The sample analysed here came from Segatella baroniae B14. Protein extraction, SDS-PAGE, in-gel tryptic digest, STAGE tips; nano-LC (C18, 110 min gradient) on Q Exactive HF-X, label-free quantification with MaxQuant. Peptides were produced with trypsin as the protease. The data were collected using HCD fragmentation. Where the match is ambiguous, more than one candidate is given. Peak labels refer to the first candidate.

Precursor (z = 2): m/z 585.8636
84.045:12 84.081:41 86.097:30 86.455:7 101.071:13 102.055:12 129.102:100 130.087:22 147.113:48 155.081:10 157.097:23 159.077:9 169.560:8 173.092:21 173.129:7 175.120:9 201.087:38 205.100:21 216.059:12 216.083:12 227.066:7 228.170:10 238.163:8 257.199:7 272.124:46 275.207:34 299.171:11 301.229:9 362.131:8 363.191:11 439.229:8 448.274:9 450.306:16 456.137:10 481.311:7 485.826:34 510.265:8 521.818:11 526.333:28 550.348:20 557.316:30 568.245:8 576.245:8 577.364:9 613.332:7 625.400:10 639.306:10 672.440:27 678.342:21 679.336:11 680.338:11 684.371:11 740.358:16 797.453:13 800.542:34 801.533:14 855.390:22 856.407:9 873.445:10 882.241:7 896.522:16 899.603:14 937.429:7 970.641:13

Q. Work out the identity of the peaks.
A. y1 147.113, y2 275.207, y6 672.440, y7 800.542, y8 899.603, y8^2 450.306, y9 970.641, y9^2 485.826, y10^2 550.348, b2 201.087, b3 272.124, b6 613.332, b7 684.371, b8 797.453, b9 896.522, y1-18 129.102, y1-17 130.087, y2-18 257.199, a2 173.092, int(VK) 228.170, int(NAL) 299.171, immonium E-18 84.045, immonium K-17 84.081, immonium L/I 86.097, immonium E 102.055

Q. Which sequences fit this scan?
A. AEAVKNALVKK
Match probability: 99%
Another precursor seems to contribute: ADQDTEATYR, charge 2, m/z 585.26; its peaks: y1 175.120, y3 439.229, y4 510.265, y5 639.306, y6 740.358, y7 855.390